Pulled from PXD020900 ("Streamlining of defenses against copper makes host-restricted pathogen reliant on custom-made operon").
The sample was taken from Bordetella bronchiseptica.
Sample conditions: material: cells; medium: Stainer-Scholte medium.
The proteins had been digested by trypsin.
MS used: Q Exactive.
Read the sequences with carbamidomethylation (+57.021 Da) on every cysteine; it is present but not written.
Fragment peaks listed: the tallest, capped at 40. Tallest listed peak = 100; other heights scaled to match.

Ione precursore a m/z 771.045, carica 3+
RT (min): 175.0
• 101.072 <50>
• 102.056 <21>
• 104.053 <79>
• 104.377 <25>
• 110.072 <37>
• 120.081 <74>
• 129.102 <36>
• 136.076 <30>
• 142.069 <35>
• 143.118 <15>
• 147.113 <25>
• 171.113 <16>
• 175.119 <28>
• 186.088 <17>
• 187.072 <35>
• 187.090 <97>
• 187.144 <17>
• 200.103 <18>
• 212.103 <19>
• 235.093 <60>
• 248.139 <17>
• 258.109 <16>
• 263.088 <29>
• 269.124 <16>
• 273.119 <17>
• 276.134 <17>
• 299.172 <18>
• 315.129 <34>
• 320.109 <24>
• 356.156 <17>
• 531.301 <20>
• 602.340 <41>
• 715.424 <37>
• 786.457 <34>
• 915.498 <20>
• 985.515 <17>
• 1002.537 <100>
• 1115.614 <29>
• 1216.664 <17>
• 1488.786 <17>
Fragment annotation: 147.11 = y1 | 531.30 = y4 | 602.34 = y5 | 715.42 = y6 | 786.46 = y7 | 915.50 = y8 | 1002.54 = y9 | 1115.61 = y10 | 1216.66 = y11 | 1488.79 = y14 | 263.09 = b2 | 320.11 = b3 | 129.10 = y1-H2O | 985.52 = y9-NH3 | 235.09 = a2 | 186.09 = internal-GQ | 187.07 = internal-GE | 248.14 = internal-QF-CO | 258.11 = internal-EQ | 273.12 = internal-SGQ | 276.13 = internal-QF | 299.17 = internal-LAN | 315.13 = internal-GEQ | 101.07 = imm(Q) | 102.06 = imm(E) | 104.05 = imm(M) | 120.08 = imm(F)
Best hit: MMGEQFVSGQTISEALANNRK (99%)
Calculated monoisotopic mass: 2310.1097 Da | Intensity explained: 71% | Bonds covered: 12 of 20 | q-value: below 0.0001 | Source protein: Bifunctional protein PutA (L490_1821, A0ABR4RCS8) | Location: 247-267